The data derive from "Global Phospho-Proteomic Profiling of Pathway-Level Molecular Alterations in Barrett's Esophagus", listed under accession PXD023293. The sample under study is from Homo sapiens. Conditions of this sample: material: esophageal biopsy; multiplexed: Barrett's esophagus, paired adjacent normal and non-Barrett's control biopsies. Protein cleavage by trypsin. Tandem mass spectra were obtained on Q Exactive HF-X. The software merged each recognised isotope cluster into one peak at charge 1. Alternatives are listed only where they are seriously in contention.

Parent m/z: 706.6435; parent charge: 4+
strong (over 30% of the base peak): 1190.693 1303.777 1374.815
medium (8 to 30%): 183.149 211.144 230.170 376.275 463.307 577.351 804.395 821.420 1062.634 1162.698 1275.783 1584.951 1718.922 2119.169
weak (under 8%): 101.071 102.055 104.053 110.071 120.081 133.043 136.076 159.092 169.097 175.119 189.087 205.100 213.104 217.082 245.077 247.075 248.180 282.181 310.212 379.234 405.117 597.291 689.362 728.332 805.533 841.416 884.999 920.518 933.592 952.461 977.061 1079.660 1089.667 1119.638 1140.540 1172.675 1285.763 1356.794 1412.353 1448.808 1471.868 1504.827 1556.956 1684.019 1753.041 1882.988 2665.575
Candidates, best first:
- [TMT6plex]-K[TMT6plex]FAQEQIAPLVSTMDENSK[TMT6plex] (very strong)
PTMs: a TMT 6/10/11-plex tag on the N-terminus, a TMT 6/10/11-plex tag on K1 and a TMT 6/10/11-plex tag on K19 | Explained intensity: 82% | Cleavages seen: 14 of 18 | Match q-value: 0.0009
Identified fragments: 101.071 [imm(Q)], 102.055 [imm(E)], 104.053 [imm(M)], 120.081 [imm(F)], 169.097 [internal-AP], 183.149 [internal-PL-28], 189.087 [internal-ST], 211.144 [internal-PL], 217.082 [internal-DE-28], 230.170 [cleaved tag], 245.077 [internal-DE], 247.075 [internal-MD], 282.181 [internal-IAP], 310.212 [internal-PLV], 376.275 [y1], 463.307 [y2], 577.351 [y3], 689.362 [y4-17], 804.395 [y5-17], 805.533 [b3], 821.420 [y5], 933.592 [b4], 952.461 [y6], 1062.634 [b5], 1140.540 [y8], 1162.698 [a6], 1172.675 [b6-18], 1190.693 [b6], 1275.783 [a7], 1285.763 [b7-18], 1303.777 [b7], 1356.794 [b8-18], 1374.815 [b8], 1471.868 [b9], 1556.956 [a10], 1584.951 [b10], 1684.019 [b11], 1753.041 [b12-18]